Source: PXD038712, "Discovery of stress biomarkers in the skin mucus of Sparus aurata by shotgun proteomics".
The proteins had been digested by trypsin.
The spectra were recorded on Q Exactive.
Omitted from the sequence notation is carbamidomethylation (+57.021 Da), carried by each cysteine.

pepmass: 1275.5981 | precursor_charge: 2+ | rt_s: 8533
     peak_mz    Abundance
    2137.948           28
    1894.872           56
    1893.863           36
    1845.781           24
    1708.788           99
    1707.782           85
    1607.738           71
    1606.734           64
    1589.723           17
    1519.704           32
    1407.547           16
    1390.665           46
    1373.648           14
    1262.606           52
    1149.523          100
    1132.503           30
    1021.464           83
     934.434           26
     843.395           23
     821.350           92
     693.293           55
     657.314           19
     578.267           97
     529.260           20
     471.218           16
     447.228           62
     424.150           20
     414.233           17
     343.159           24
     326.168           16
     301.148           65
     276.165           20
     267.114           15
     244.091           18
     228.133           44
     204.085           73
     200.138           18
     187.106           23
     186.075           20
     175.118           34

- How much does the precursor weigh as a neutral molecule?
  By the relation M = (m/z − 1.00728) × 2, M is 2549.182 Da.

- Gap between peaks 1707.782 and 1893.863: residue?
  Peak-to-peak difference 186.081; matches tryptophan (W), residue mass 186.079.

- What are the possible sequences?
  SVNLDQWTSEQIQSIQDMGNTR
Confidence: secure, 99%
Next best: nothing close

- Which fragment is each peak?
  m/z 175.118: y1
m/z 187.106: b2
m/z 200.138: int NL-CO
m/z 228.133: int NL
m/z 244.091: int DQ
m/z 276.165: y2
m/z 301.148: b3
m/z 343.159: int NLD
m/z 414.233: b4
m/z 447.228: y4
m/z 471.218: int NLDQ
m/z 529.260: b5
m/z 578.267: y5
m/z 657.314: b6
m/z 693.293: y6
m/z 821.350: y7
m/z 843.395: b7
m/z 934.434: y8
m/z 1021.464: y9
m/z 1132.503: y10-NH3
m/z 1149.523: y10
m/z 1262.606: y11
m/z 1373.648: y12-NH3
m/z 1390.665: y12
m/z 1519.704: y13
m/z 1589.723: y14-NH3
m/z 1606.734: y14
m/z 1607.738: y14 iso1
m/z 1707.782: y15
m/z 1708.788: y15 iso1
m/z 1893.863: y16
m/z 1894.872: y16 iso1

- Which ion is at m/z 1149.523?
  m/z 1149.523 is due to y10, that is, the last 10 residues (QSIQDMGNTR), charge 1+.

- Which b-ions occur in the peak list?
  b2, b3, b4, b5, b6 and b7.

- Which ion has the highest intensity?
  The peak at m/z 1149.523 is assigned to y10, which represents the last 10 residues (QSIQDMGNTR), charge 1+.